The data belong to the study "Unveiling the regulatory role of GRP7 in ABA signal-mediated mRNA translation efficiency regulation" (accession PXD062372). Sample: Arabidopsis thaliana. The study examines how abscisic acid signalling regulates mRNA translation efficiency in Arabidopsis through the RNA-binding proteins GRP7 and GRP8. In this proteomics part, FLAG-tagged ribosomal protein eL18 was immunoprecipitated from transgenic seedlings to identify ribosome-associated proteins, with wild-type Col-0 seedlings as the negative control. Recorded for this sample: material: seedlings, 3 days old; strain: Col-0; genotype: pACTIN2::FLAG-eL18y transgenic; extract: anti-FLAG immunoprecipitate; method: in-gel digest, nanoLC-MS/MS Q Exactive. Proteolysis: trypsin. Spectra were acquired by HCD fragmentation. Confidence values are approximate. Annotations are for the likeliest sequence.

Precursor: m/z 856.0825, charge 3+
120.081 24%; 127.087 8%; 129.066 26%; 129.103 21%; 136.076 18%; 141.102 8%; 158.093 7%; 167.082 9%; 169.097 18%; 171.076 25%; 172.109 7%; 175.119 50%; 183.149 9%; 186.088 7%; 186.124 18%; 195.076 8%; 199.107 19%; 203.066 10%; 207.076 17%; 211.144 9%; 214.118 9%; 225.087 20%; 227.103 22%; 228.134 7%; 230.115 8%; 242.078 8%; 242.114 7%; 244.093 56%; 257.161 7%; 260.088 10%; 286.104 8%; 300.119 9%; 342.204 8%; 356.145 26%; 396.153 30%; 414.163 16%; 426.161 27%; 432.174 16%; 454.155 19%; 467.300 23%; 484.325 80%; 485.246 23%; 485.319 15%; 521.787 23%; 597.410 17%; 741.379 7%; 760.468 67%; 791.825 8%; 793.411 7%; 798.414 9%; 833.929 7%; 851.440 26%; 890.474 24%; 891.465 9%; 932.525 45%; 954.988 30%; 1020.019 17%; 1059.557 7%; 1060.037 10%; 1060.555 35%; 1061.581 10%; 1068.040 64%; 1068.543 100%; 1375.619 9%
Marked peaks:
- y1 +R, 175.119
- y4 +PIV, 484.325
- y5 +L, 597.410
- y6 +Y, 760.468
- y14(2+), 798.414
- y15(2+) +A, 833.929
- y16(2+) +L, 890.474
- y17(2+) +E, 954.988
- y19(2+) +PE, 1068.040
- b2 +AG, 129.066
- b3 +D, 244.093
- b5 +ST, 432.174
- y1-NH3, 158.093
- y2-NH3, 257.161
- y4-NH3, 467.300
- b5-H2O, 414.163
- int. LP-CO, 183.149
- int. AN, 186.088
- int. TP, 199.107
- int. DS, 203.066
- int. LP, 211.144
- int. PE, 227.103
- int. QV, 228.134
- int. TQ, 230.115
- int. GDS-H2O, 242.078
- int. GDS, 260.088
- int. PEE, 356.145
- immonium Y, 136.076
- y19(2+) iso1, 1068.543
Call: AGDSTPEELANATQVQGDYLPIVR plus a sodium ion in place of a proton (+21.982 Da), site not determined (prob. 0.90)
Precursor neutral mass: 2565.226 Da